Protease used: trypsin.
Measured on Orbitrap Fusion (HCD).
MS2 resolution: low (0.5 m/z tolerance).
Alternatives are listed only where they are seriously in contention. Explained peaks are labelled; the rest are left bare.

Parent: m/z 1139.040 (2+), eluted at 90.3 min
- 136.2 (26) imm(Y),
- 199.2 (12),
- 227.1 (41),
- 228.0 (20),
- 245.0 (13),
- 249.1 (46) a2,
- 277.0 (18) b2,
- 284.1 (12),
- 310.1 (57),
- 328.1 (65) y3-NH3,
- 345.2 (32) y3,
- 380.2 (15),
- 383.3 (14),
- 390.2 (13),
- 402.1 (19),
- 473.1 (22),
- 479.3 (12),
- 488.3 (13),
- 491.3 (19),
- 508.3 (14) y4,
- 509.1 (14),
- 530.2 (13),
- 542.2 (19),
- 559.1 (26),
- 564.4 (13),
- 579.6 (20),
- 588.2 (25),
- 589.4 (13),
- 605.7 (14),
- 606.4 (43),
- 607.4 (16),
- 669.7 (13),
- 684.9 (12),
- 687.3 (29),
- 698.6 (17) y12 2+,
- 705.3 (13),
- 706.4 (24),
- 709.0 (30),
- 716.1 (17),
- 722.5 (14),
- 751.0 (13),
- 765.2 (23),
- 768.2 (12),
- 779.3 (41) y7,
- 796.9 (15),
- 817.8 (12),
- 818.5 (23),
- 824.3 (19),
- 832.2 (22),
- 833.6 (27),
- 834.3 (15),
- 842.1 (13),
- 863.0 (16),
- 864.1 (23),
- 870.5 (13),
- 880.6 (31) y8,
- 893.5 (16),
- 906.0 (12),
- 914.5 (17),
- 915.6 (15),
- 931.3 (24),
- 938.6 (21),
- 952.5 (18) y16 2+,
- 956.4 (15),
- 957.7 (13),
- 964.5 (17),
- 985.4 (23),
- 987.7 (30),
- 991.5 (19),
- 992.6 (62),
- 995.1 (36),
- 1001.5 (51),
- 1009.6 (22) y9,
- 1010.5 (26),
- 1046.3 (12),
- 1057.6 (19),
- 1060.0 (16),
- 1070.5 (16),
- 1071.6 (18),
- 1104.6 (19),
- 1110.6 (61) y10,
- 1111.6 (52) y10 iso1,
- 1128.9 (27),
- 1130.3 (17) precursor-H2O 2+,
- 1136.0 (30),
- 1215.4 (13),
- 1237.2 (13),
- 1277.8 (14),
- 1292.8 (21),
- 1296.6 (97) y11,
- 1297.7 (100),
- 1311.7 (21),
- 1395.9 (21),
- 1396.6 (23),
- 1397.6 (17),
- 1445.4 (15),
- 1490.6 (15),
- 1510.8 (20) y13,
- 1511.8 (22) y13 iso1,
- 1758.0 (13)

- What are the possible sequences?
  LYPETYDVWTETEAAYGIR 99%